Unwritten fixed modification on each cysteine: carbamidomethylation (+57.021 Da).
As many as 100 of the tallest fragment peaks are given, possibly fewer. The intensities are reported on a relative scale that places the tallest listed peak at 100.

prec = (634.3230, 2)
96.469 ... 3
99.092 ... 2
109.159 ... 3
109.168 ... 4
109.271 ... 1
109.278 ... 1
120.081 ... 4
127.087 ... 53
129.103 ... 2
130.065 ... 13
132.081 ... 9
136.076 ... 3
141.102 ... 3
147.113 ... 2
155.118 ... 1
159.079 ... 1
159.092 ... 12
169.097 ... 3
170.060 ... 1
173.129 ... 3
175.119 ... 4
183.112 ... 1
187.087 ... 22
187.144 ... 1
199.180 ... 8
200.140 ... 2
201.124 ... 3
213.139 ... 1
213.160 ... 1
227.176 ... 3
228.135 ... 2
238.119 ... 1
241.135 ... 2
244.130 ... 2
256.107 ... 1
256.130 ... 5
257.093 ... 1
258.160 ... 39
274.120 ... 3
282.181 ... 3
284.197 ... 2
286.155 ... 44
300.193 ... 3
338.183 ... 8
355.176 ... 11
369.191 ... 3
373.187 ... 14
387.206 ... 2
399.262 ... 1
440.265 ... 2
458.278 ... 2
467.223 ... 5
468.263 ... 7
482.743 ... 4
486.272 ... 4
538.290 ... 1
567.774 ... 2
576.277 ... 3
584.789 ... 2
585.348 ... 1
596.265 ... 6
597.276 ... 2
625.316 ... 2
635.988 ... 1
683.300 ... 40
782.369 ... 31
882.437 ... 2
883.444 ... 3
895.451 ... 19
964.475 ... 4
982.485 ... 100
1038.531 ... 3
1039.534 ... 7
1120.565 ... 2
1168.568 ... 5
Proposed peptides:
- VWSLVSEEYR, probability 99%
Modifications: none
Calculated mass: 1266.6245 Da
Matched intensity: 68%
Bond coverage: 9 of 9
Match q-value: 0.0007
Observed mass: 1266.631 Da
Order not fixed by the main ion series: none
Labelled peaks: [(982.485, "y8"), (286.155, "b2"), (683.300, "y5"), (258.160, "a2"), (782.369, "y6"), (895.451, "y7"), (373.187, "b3"), (159.092, "imm(W)"), (355.176, "b3-H2O"), (338.183, "y2"), (468.263, "b4-H2O"), (596.265, "y4"), (1168.568, "y9"), (467.223, "y3"), (175.119, "y1"), (482.743, "y8-H2O^2"), (964.475, "y8-H2O"), (486.272, "b4"), (173.129, "internal-SL-CO"), (300.193, "internal-SLV"), (274.120, "internal-WS"), (201.124, "internal-SL"), (369.191, "internal-WSL-H2O"), (576.277, "y9-NH3^2"), (136.076, "imm(Y)"), (282.181, "internal-SLV-H2O"), (625.316, "prec-H2O^2"), (458.278, "a4"), (387.206, "internal-WSL"), (584.789, "y9^2"), (256.107, "internal-WS-H2O"), (183.112, "internal-SL-H2O"), (213.160, "internal-LV")]

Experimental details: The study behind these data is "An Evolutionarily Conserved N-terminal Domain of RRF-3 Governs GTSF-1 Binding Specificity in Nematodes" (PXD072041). Organisms in this study: Caenorhabditis briggsae and Pristionchus pacificus. Experimental condition: material: whole animals (gravid adults); genotype: wild type; treatment: IgG control (rabbit IgG); time: adult; extract: immunoprecipitation. Digestion was done with trypsin. Instrument: Q Exactive Plus; fragmentation: HCD.